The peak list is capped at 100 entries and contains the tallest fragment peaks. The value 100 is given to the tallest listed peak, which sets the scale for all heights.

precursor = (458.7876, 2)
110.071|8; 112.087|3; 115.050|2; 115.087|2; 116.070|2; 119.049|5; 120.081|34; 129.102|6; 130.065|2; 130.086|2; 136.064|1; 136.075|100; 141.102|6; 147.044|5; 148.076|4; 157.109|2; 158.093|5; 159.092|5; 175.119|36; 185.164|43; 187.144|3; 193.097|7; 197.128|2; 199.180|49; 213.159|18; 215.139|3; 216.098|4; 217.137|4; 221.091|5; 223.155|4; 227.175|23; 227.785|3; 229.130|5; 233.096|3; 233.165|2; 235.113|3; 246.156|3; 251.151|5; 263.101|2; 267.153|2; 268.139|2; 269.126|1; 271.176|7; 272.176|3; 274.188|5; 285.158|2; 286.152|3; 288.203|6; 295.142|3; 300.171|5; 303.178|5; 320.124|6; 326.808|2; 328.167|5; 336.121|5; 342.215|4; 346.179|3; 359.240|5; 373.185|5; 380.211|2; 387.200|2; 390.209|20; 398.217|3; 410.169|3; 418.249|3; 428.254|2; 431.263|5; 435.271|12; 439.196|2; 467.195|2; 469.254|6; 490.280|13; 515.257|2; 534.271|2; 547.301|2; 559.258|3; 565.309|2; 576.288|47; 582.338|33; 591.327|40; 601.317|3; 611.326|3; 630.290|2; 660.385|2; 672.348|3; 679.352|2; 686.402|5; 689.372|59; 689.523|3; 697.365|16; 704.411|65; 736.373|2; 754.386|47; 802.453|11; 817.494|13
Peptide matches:
1. VLLTMIAR (very strong, 99%)
Mass error: +3.4 ppm; Matched intensity: 29%; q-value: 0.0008; Protein: Vesicle-trafficking protein SEC22b (Sec22b, O08547); Species: Mus musculus
Peak labels:
112.087	imm(R-NH3)
157.109	y1-H2O+
158.093	y1-NH3+
175.119	y1+
185.164	a2+
213.159	b2+
229.130	y2-NH3+
246.156	y2+
328.167	int(LTM-H2O)
342.215	y3-NH3+
346.179	int(LTM)
359.240	y3+
490.280	y4+
591.327	y5+
686.402	y6-H2O+
704.411	y6+
817.494	y7+
Looks chimeric with: YGDFFIR (2+), giving b2+ 221.091, y2+ 288.203, b3+ 336.121, y3+ 435.271, y4+ 582.338, y5+ 697.365, y6+ 754.386

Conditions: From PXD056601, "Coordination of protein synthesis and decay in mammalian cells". This sample is of Mus musculus origin. The protease here was trypsin. Tandem mass spectra were obtained on Orbitrap Exploris 480 by means of HCD fragmentation.